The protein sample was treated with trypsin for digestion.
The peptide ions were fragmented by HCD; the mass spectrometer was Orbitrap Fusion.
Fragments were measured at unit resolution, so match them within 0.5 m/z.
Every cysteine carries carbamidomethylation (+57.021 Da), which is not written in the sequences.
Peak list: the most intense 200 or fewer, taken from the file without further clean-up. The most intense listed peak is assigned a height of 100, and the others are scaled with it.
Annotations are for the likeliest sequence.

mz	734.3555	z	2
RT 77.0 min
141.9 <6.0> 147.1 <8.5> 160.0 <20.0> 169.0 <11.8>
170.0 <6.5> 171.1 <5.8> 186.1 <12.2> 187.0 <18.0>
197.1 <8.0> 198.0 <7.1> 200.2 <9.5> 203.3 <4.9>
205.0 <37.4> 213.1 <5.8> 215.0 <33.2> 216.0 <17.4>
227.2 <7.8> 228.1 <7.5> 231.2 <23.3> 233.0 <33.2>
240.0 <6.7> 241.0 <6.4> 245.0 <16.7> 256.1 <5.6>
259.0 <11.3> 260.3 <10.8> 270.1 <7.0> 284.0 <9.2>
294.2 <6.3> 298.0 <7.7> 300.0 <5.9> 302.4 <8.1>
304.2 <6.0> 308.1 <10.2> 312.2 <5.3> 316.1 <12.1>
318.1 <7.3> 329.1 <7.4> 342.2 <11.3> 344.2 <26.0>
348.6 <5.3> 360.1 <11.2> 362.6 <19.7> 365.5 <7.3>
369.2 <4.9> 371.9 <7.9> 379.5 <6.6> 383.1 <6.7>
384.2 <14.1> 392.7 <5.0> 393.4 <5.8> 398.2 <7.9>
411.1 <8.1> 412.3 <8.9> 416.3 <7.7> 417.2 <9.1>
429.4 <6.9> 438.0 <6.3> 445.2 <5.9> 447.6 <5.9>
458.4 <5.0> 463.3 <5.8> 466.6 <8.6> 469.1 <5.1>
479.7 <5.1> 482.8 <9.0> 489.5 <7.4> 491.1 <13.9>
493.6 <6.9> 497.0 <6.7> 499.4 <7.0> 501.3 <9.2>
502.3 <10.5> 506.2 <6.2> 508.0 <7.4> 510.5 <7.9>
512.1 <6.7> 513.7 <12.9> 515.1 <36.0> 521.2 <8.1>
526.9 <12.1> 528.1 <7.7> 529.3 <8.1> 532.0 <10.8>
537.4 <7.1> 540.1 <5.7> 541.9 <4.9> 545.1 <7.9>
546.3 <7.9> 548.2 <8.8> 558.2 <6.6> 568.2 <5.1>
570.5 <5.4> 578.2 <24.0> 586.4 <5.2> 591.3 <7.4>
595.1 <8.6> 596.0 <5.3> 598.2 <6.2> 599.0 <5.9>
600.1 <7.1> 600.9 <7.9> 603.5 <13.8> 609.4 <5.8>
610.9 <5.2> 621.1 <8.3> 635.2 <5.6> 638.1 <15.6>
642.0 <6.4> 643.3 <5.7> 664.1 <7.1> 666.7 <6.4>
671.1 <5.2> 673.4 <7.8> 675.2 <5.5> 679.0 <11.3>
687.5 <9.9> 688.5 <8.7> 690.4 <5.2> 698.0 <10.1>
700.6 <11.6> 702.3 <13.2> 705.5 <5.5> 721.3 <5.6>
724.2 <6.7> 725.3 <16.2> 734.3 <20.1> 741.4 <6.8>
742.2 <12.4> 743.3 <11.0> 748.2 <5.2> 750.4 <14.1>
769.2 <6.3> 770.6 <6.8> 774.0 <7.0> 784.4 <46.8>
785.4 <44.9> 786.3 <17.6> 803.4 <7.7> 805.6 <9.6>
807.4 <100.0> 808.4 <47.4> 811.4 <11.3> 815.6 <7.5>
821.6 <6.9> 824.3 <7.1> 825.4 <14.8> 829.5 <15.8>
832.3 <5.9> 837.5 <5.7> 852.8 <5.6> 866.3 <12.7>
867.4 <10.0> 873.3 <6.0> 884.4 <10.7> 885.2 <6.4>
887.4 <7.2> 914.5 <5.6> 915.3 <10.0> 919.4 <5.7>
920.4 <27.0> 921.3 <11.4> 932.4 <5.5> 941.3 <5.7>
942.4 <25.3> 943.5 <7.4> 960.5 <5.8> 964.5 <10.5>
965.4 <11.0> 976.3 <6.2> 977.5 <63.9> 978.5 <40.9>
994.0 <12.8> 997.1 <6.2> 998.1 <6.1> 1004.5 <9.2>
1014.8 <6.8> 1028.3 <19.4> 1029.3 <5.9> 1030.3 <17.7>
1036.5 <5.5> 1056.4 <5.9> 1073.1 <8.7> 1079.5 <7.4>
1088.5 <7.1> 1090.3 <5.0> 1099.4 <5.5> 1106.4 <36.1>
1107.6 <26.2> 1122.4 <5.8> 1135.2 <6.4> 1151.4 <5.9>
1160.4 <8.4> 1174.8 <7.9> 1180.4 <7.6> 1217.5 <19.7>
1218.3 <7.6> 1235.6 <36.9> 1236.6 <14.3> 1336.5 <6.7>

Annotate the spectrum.
147.1,y1 +K
260.3,y2 +L
750.4,y6
807.4,y7 +G
920.4,y8 +L
977.5,y9 +G
1106.4,y10 +E
1235.6,y11 +E
233.0,b2 +MT
491.1,b4 +EE
548.2,b5 +G
342.2,y3-17
960.5,y9-17
1088.5,y10-18
215.0,b2-18
643.3,b6-18
205.0,a2
725.3,parent-18^2
808.4,y7 isotope
921.3,y8 isotope
978.5,y9 isotope
1236.6,y11 isotope

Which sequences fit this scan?
- MTEEGLGFDEVLK 99%

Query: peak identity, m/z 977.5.
The peak at m/z 977.5 is assigned to y9, which represents the last 9 residues (GLGFDEVLK), charge 1+.